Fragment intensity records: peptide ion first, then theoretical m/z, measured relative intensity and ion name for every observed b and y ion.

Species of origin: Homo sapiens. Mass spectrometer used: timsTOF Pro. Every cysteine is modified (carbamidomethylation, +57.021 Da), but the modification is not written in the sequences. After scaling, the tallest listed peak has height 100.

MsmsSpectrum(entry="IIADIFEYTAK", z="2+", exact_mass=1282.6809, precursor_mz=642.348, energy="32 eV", peakList={
    227.175: (40, "b2"),
    298.213: (43, "b3"),
    319.198: (42, "y3"),
    413.239: (100, "b4"),
    482.261: (43, "y4"),
    526.324: (25, "b5"),
    611.304: (56, "y5"),
    673.392: (36, "b6"),
    758.372: (75, "y6"),
    871.456: (10, "y7"),
    986.483: (34, "y8"),
    1057.520: (46, "y9"),
    1170.604: (21, "y10")
})

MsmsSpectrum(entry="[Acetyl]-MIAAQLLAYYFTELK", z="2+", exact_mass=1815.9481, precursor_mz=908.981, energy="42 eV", peakList={
    260.197: (34, "y2"),
    287.142: (55, "b2"),
    358.180: (79, "b3"),
    389.239: (25, "y3"),
    429.217: (100, "b4"),
    490.287: (33, "y4"),
    557.275: (74, "b5"),
    637.356: (54, "y5"),
    670.359: (61, "b6"),
    783.443: (70, "b7"),
    800.419: (69, "y6"),
    854.480: (24, "b8"),
    963.482: (43, "y7"),
    1017.544: (13, "b9"),
    1034.519: (33, "y8"),
    1147.603: (41, "y9"),
    1260.688: (10, "y10"),
    1388.746: (38, "y11"),
    1459.783: (4, "y12"),
    1530.820: (35, "y13")
})

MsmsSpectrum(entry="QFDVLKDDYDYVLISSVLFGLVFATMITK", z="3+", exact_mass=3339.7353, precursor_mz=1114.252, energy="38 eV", peakList={
    248.160: (63, "y2"),
    490.230: (46, "b4"),
    492.285: (28, "y4"),
    593.333: (56, "y5"),
    603.314: (37, "b5"),
    620.280: (78, "b10^2"),
    664.370: (39, "y6"),
    701.812: (51, "b11^2"),
    751.346: (47, "b12^2"),
    807.888: (59, "b13^2"),
    811.438: (100, "y7"),
    864.430: (31, "b14^2"),
    910.507: (19, "y8"),
    1023.591: (33, "y9"),
    1057.538: (53, "b18^2"),
    1080.612: (54, "y10"),
    1131.073: (48, "b19^2"),
    1159.583: (42, "b20^2"),
    1216.125: (35, "b21^2"),
    1227.681: (33, "y11"),
    1340.765: (12, "y12")
})

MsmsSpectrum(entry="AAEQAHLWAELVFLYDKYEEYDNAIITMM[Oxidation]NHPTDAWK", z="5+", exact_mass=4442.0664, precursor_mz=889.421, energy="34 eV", peakList={
    610.807: (83, "b11^2"),
    660.341: (100, "b12^2"),
    674.295: (63, "y11^2"),
    717.357: (52, "y6"),
    907.442: (24, "b8"),
    1075.041: (58, "b18^2"),
    1139.563: (53, "b19^2"),
    1220.606: (51, "b11")
})

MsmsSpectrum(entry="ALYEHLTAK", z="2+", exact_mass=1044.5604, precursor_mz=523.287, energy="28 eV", peakList={
    218.150: (22, "y2"),
    319.198: (25, "y3"),
    348.192: (20, "b3"),
    432.282: (11, "y4"),
    477.234: (19, "b4"),
    569.341: (11, "y5"),
    614.293: (9, "b5"),
    698.383: (25, "y6"),
    727.377: (30, "b6"),
    828.425: (12, "b7"),
    861.446: (100, "y7"),
    899.462: (17, "b8"),
    974.531: (8, "y8")
})

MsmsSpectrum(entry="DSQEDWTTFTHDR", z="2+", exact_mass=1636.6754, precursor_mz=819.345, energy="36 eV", peakList={
    290.146: (100, "y2"),
    427.205: (66, "y3"),
    528.253: (30, "y4"),
    575.194: (56, "b5"),
    675.321: (59, "y5"),
    761.274: (33, "b6"),
    776.369: (54, "y6"),
    877.416: (66, "y7"),
    963.369: (35, "b8"),
    1063.496: (79, "y8"),
    1178.522: (22, "y9")
})

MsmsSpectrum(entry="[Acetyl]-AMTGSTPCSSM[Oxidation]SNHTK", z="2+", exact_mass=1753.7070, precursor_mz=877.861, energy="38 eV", peakList={
    346.143: (74, "b3"),
    403.165: (82, "b4"),
    490.197: (100, "b5"),
    733.330: (58, "y6"),
    1164.477: (10, "y10"),
    1352.557: (36, "y12")
})

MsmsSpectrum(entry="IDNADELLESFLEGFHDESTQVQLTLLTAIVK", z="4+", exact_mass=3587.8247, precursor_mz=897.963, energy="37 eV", peakList={
    599.892: (73, "y11^2"),
    644.434: (89, "y6"),
    658.268: (100, "b6"),
    858.566: (92, "y8"),
    971.650: (75, "y9"),
    1100.511: (54, "b10"),
    1247.579: (62, "b11")
})

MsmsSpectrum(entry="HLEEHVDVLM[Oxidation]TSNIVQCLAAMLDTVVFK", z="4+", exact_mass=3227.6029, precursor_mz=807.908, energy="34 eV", peakList={
    294.181: (73, "y2"),
    373.185: (37, "b6^2"),
    393.250: (31, "y3"),
    430.698: (22, "b7^2"),
    480.233: (35, "b8^2"),
    492.318: (22, "y4"),
    536.775: (38, "b9^2"),
    547.799: (36, "y10^2"),
    593.366: (33, "y5"),
    610.292: (43, "b10^2"),
    646.294: (22, "b5"),
    660.816: (14, "b11^2"),
    704.332: (36, "b12^2"),
    708.393: (64, "y6"),
    745.363: (26, "b6"),
    748.386: (46, "y13^2"),
    761.354: (100, "b13^2"),
    817.896: (78, "b14^2"),
    821.477: (25, "y7"),
    860.390: (13, "b7"),
    867.430: (28, "b15^2"),
    931.459: (35, "b16^2"),
    952.517: (30, "y8"),
    959.458: (41, "b8"),
    1011.475: (43, "b17^2"),
    1023.554: (46, "y9"),
    1068.017: (31, "b18^2"),
    1072.542: (25, "b9"),
    1094.591: (8, "y10"),
    1103.535: (50, "b19^2"),
    1139.054: (34, "b20^2"),
    1207.676: (33, "y11"),
    1219.578: (20, "b10"),
    1367.706: (34, "y12")
})